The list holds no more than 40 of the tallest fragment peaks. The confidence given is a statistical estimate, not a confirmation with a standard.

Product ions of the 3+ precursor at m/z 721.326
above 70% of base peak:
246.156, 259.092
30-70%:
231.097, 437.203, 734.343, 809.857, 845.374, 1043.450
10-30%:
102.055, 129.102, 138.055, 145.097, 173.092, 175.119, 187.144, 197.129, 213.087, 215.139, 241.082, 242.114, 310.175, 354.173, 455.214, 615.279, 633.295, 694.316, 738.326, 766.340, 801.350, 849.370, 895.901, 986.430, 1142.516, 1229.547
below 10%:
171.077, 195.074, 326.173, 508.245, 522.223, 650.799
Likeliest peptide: EELTASGSSASVGHDTSANDAR [very strong, 99%]
PTMs: none; Bonds covered: 16 of 21; Organism: Drosophila melanogaster; Neutral mass: 2160.956 Da
Marked peaks:
246.16	y2
259.09	b2
1043.45	y10
809.86	y17++
231.10	a2
845.37	y18++
734.34	y7
895.90	y19++
849.37	y8
241.08	b2-H2O
455.21	b4-H2O
766.34	y16++
986.43	y9
1142.52	y11
215.14	internal LT
1229.55	y12
197.13	internal LT-H2O
145.10	internal TA-CO
615.28	y12++
175.12	y1
694.32	y14++
801.35	y17-NH3++
102.06	a1
173.09	internal TA
633.30	y6
187.14	internal LT-CO
650.80	y13++
522.22	y10++

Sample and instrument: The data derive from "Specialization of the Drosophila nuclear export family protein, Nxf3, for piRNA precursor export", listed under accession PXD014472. Organism(s): Drosophila melanogaster. The study asks how piRNA precursors from dual-strand clusters in Drosophila ovaries are exported from the nucleus, and identifies Bootlegger and Nxf3 as required factors. Nxf3 was immunoprecipitated from wild-type ovaries and its co-purifying proteins were identified by mass spectrometry. Ovaries from about 100 w1118 flies lysed in RIPA buffer, Nxf3 immunoprecipitated with an antibody on protein A/G magnetic beads, trypsin-digested on beads, analysed on a Q Exactive HF and searched with SequestHT in Proteome Discoverer 2.2. Sample conditions: strain: w1118; material: ovary; genotype: wild type (control); time: 3-5 days old; treatment: Nxf3 immunoprecipitation; extract: anti-Nxf3 immunoprecipitate, on-bead trypsin digest. For digestion, trypsin was used. The measurements used Q Exactive HF as the mass spectrometer and HCD for fragmentation.